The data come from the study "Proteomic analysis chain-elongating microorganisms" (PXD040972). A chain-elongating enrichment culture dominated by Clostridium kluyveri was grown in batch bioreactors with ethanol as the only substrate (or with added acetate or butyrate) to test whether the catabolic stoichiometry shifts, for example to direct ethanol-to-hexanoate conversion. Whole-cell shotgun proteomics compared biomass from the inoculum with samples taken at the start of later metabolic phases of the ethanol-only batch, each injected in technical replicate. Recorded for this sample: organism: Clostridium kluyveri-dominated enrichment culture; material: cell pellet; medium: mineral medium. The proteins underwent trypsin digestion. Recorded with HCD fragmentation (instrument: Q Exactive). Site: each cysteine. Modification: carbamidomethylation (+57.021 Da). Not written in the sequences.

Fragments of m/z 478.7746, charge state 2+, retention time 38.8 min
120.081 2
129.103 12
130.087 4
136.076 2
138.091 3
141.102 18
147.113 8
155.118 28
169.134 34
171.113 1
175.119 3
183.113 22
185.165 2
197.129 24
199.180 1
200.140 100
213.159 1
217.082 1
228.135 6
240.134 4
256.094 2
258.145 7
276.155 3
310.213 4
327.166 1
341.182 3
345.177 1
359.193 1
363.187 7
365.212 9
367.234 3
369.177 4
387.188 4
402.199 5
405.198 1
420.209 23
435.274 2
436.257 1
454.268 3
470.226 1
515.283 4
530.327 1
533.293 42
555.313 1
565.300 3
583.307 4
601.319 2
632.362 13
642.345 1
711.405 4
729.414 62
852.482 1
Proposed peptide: NIPVIGSEK [99%]
Modifications: none | Chemical formula: C42H73N11O14 | Calculated mass: 955.5338 Da | Explained intensity: 78% | Cleavages seen: 7 of 8 | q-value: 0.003 | Observed mass: 955.535 Da
Fragment ions:
y1-H2O: 129.103
y1-NH3: 130.087
y1: 147.113
int PV-CO: 169.134
int IG: 171.113
int VI-CO: 185.165
int PV: 197.129
a2: 200.140
int VI: 213.159
int SE: 217.082
b2: 228.135
y2-H2O: 258.145
y2: 276.155
int IPV: 310.213
y3-H2O: 345.177
y3: 363.187
y7(2+): 365.212
int PVIG: 367.234
int IGSE: 387.188
y4-H2O: 402.199
y4: 420.209
int PVIGS: 454.268
y5-H2O: 515.283
y5: 533.293
int PVIGSE: 583.307
y6: 632.362
y7-H2O: 711.405
y7: 729.414